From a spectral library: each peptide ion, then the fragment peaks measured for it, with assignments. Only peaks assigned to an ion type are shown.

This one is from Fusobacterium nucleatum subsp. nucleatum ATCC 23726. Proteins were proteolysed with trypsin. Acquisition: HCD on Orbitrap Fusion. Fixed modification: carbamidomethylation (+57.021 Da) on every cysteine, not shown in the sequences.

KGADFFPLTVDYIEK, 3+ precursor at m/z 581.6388
147.113 12 y1
173.128 12 int TV-CO
183.150 14 int PL-CO
201.124 7 int TV
211.146 5 int PL
215.140 5 int LT
240.134 5 b3-NH3
243.135 3 int IE
244.091 3 int GAD
251.102 4 int DY-CO
257.161 6 b3
258.146 15 y2-H2O
276.157 18 y2
279.097 8 int DY
312.191 3 int PLT
316.151 11 int TVD
354.179 8 b4-H2O
372.191 12 b4
373.185 3 b7-H2O²⁺
378.168 7 int VDY
389.240 13 y3
479.215 11 int TVDY
491.261 7 a5
501.250 9 b5-H2O
519.257 44 b5
530.288 5 b10-NH3²⁺
552.305 19 y4
638.334 12 a6
648.316 10 b6-H2O
650.297 4 y5-NH3
666.325 100 b6
766.400 18 y6
849.447 5 y7-H2O
867.446 41 y7
876.460 11 b8
960.494 3 b9-NH3
1059.554 7 b10-NH3
1077.589 8 y9
Confidence: 0.99

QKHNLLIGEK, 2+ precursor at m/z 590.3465
110.071 24 immonium H
129.102 100 y1-H2O
130.086 25 y1-NH3
147.113 61 y1
159.076 3 int GE-CO
187.071 4 int GE
200.140 3 int NL-CO
228.135 7 int NL
239.151 90 b2-H2O
240.138 45 b2-NH3
252.111 20 int HN
257.160 8 b2
258.147 21 y2-H2O
276.156 14 y2
302.175 4 b5-H2O²⁺
315.168 5 y3-H2O
333.179 94 y3
341.221 12 int NLL
358.717 5 b6-H2O²⁺
365.197 15 int HNL
376.215 6 b3-H2O
377.195 7 b3-NH3
394.226 5 b3
446.263 45 y4
462.271 54 y8²⁺
478.280 31 int HNLL
491.242 14 b4-NH3
508.272 4 b4
517.301 8 b9²⁺
559.341 31 y5
581.344 70 p-H2O²⁺
581.840 91 p-NH3²⁺
603.341 13 b5-H2O
604.326 25 b5-NH3
672.426 27 y6
716.421 15 b6-H2O
717.414 28 b6-NH3
769.452 5 y7-NH3
786.475 49 y7
829.507 15 b7-H2O
830.499 24 b7-NH3
887.497 6 b8-NH3
905.510 9 y8-H2O
923.536 86 y8
1015.575 7 b9-H2O
1016.570 8 b9-NH3
1034.597 4 y9-NH3
Confidence: 0.99

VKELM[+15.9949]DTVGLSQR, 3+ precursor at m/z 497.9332
143.118 7 int GL-CO
158.093 1 y1-NH3
171.114 3 int GL
173.130 2 int TV-CO
175.120 9 y1
183.114 1 int TV-H2O
189.088 2 int DT-CO
199.073 3 int DT-H2O
201.125 2 int TV
215.140 2 int EL-CO
216.099 4 int SQ
217.084 2 int DT
228.172 4 b2
240.135 2 int KE-H2O
243.137 2 int EL
258.146 3 int KE
263.071 4 int M[+15.9949]D
271.658 1 y5-H2O²⁺
286.151 5 y2-NH3
303.179 4 y2
357.216 2 b3
366.686 1 b6²⁺
373.182 7 y3-NH3
390.211 28 y3
408.206 2 b7-H2O²⁺
417.211 4 b7²⁺
470.298 2 b4
486.264 2 y4-NH3
492.260 1 p-NH3³⁺
503.296 11 y4
542.302 3 y5-H2O
543.292 5 y5-NH3
553.335 4 b5-CH4SO
560.318 100 y5
617.335 4 b5
642.355 2 y6-NH3
659.385 19 y6
668.364 2 b6-CH4SO
732.364 4 b6
760.432 2 y7
769.410 4 b7-CH4SO
815.398 7 b7-H2O
833.409 7 b7
875.459 3 y8
Confidence: 0.98

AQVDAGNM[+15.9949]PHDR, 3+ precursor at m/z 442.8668
172.108 7 a2
175.118 30 y1
183.075 38 b2-NH3
200.102 55 b2
262.633 4 y4²⁺
290.147 18 y2
336.148 4 y5²⁺
358.136 6 int DAGN
389.682 9 y7-CH4SO²⁺
397.165 4 b4-NH3
421.684 7 y7²⁺
425.204 15 y8-CH4SO²⁺
427.206 13 y3
457.207 10 y8²⁺
482.718 8 y9-CH4SO²⁺
507.238 10 y4-NH3
514.717 5 y9²⁺
524.257 100 y4
607.295 16 y5-CH4SO
671.300 10 y5
721.335 9 y6-CH4SO
778.356 24 y7-CH4SO
785.341 4 y6
842.355 11 y7
849.398 17 y8-CH4SO
1028.412 4 y9
Confidence: 0.99

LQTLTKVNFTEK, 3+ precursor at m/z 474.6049
129.102 89 y1-H2O
130.086 20 y1-NH3
147.113 32 y1
187.145 100 int TL-CO
197.129 6 int TL-H2O
202.119 3 int QT-CO
212.102 7 int QT-H2O
212.140 15 int TK-H2O
214.118 6 int VN
214.157 5 a2
215.140 35 int TL
225.124 28 b2-NH3
230.114 4 int QT
230.151 31 int TK
234.124 4 int NF-CO
242.151 41 b2
258.146 25 y2-H2O
262.120 6 int NF
276.157 22 y2
298.179 4 int TLT-H2O
311.209 3 int TKV-H2O
316.186 6 int TLT
325.190 12 b3-H2O
329.221 4 int TKV
359.196 4 y3-H2O
361.187 5 int VNF
377.206 29 y3
424.732 4 y7-NH3²⁺
433.245 14 y7²⁺
444.245 6 int QTLT
483.769 22 y8²⁺
489.283 4 int KVNF
506.268 5 y4-H2O
524.275 31 y4
540.312 11 y9²⁺
581.831 6 y10-H2O²⁺
590.835 13 y10²⁺
621.296 9 y5-NH3
638.322 47 y5
645.862 11 y11-H2O²⁺
646.355 28 y11-NH3²⁺
654.867 4 y11²⁺
719.373 10 y6-H2O
737.388 93 y6
847.467 3 y7-H2O
848.457 3 y7-NH3
865.479 30 y7
948.521 6 y8-H2O
949.509 7 y8-NH3
966.529 52 y8
1079.611 7 y9
Confidence: 0.99